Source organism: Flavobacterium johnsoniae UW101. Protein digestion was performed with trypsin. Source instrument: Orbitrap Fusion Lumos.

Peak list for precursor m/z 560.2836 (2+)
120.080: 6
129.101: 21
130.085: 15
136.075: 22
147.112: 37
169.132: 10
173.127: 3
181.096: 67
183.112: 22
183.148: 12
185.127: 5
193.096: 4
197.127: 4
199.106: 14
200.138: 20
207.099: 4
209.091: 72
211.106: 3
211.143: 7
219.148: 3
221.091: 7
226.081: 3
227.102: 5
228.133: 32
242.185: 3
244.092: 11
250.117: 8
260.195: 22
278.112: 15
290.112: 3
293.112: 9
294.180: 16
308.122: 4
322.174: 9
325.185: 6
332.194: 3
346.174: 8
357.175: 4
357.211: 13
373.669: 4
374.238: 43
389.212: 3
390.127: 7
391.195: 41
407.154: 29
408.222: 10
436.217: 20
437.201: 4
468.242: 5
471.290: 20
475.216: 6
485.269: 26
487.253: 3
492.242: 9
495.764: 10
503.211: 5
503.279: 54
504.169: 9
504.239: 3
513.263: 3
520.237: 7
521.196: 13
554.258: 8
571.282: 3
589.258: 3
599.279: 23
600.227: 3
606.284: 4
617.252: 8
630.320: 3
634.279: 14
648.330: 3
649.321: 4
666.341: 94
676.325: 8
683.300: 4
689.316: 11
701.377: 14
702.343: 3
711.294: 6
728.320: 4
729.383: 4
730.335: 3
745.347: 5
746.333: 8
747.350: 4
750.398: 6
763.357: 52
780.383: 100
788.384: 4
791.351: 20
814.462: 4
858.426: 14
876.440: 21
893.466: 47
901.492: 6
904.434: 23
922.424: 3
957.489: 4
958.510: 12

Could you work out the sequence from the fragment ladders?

Precursor at m/z 560.2836 and 2+, hence neutral mass 1118.553 Da.

Stepping through the y ions from the C-terminus, beginning from water plus a proton (19.018):
y1 147.112: +128.094 = K
y2 260.195: +113.083 = L/I
y3 374.238: +114.043 = N
y4 503.279: +129.041 = E
y5 666.341: +163.062 = Y
y6 780.383: +114.042 = N
y7 893.466: +113.083 = L/I
Remainder from the last y ion to MH+: 226.09 = a gap, perhaps E + P

b-ion series, N-terminus onward, starting at 1.007 (a proton):
b2 227.102: +226.095 = a gap, perhaps E + P
b? 746.333: +519.231 = an open gap
End of the b ladder to MH+ - H2O: 355.22 = an open gap

From these steps alone: (226.095 Da)LNYENLK. Leu and Ile weigh the same, so both are written L.

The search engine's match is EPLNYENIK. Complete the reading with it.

EP accounts for the 226.095 gap (calc. 226.095).
The whole peptide comes to 1118.561 Da, against 1118.553 measured.

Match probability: 99%
Annotated peaks: 129.10 y1-H2O | 130.09 y1-NH3 | 136.08 immonium Y | 147.11 y1 | 183.15 PL-CO internal | 199.11 a2 | 200.14 LN-CO internal | 209.09 b2-H2O | 211.14 PL internal | 226.08 EN-H2O internal | 227.10 b2 | 228.13 LN internal | 242.19 y2-H2O | 244.09 EN internal | 250.12 NY-CO internal | 260.20 y2 | 278.11 NY internal | 293.11 YE internal | 322.17 b3-H2O | 325.19 PLN internal | 357.18 ENI internal | 357.21 y3-NH3 | 374.24 y3 | 391.20 LNY internal | 407.15 NYE internal | 436.22 b4-H2O | 437.20 b4-NH3 | 485.27 y4-H2O | 487.25 y8-NH3++ | 495.76 y8++ | 503.28 y4 | 520.24 LNYE internal | 521.20 NYEN internal | 599.28 b5-H2O | 648.33 y5-H2O | 649.32 y5-NH3 | 666.34 y5 | 728.32 b6-H2O | 746.33 b6 | 763.36 y6-NH3 | 780.38 y6 | 876.44 y7-NH3 | 893.47 y7